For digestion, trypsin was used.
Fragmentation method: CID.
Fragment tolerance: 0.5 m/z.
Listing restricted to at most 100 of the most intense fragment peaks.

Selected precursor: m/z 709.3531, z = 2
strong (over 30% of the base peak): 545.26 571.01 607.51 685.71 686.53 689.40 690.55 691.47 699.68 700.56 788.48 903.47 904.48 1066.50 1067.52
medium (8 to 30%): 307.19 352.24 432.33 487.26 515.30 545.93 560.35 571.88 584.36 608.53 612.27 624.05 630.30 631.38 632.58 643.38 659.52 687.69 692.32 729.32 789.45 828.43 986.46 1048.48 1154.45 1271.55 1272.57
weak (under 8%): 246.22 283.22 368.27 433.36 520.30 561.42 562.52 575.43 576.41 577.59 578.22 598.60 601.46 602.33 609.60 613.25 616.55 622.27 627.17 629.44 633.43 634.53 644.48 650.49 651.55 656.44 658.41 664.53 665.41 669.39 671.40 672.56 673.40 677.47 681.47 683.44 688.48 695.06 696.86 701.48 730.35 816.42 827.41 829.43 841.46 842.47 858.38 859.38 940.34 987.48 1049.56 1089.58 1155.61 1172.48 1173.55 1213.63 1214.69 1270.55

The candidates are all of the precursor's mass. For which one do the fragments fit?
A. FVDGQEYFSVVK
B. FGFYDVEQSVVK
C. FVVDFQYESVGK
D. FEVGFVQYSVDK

Option B.

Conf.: 99%
Marked peaks:
246.22  y2 +VK
432.33  y4 +SV
560.35  y5 +Q
689.40  y6 +E
788.48  y7 +V
903.47  y8 +D
1066.50  y9 +Y
1213.63  y10 +F
607.51  y10^2+
352.24  b3 +FGF
515.30  b4 +Y
630.30  b5 +D
729.32  b6 +V
858.38  b7 +E
986.46  b8 +Q
1172.48  b10 +SV
1271.55  b11 +V
671.40  y6-H2O
1048.48  y9-H2O
612.27  b5-H2O
1154.45  b10-H2O
487.26  a4
602.33  a5
700.56  parent-H2O^2+
433.36  y4 iso1
561.42  y5 iso1
631.38  b5 iso1
690.55  y6 iso1
730.35  b6 iso1
789.45  y7 iso1
904.48  y8 iso1
987.48  b8 iso1
1067.52  y9 iso1
1214.69  y10 iso1
1272.57  b11 iso1